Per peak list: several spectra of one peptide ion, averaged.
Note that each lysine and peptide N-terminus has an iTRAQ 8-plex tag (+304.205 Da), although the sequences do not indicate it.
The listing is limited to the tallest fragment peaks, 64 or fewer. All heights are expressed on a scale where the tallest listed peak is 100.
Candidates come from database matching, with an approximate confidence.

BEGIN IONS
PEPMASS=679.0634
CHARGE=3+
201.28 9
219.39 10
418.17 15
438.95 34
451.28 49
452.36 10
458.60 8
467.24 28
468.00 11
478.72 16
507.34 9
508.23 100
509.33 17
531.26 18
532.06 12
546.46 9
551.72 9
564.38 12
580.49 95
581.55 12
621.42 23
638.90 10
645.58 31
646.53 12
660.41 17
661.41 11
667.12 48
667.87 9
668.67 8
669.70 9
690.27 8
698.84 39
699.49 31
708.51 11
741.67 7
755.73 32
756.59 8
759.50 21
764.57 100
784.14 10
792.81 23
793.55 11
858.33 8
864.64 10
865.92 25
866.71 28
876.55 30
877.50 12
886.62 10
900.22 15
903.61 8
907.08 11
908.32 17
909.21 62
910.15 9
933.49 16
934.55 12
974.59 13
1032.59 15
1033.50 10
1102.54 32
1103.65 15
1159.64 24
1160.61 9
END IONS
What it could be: {"LGANVGSAQGPTGLGK": "high"}
Modifications: only the fixed ones; Molecular formula: C74[13C]14H151N25[15N]2O27; Theoretical neutral mass: 2034.1683 Da; Protein: Photosystem II CP43 reaction center protein (psbC, P56778); Location: 324-339
Annotation:
ion	m/z
b1	418.17
y6++	438.95
y1	451.28
y1 iso1	452.36
y7++	467.24
y2	508.23
y2 iso1	509.33
y8++	531.26
b3	546.46
b9++	551.72
b10++	580.49
y3	621.42
y11++	638.90
b4	660.41
b13-H2O++	698.84
b5	759.50
b14++	764.57
b15-H2O++	784.14
y6	876.55
y6 iso1	877.50
b7	903.61
y7	933.49
y7 iso1	934.55
b8	974.59
b9	1102.54
b9 iso1	1103.65
b10	1159.64
b10 iso1	1160.61

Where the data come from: Species of origin: Arabidopsis thaliana. Tandem mass spectra were obtained by CID. Fragment tolerance: 0.5 m/z.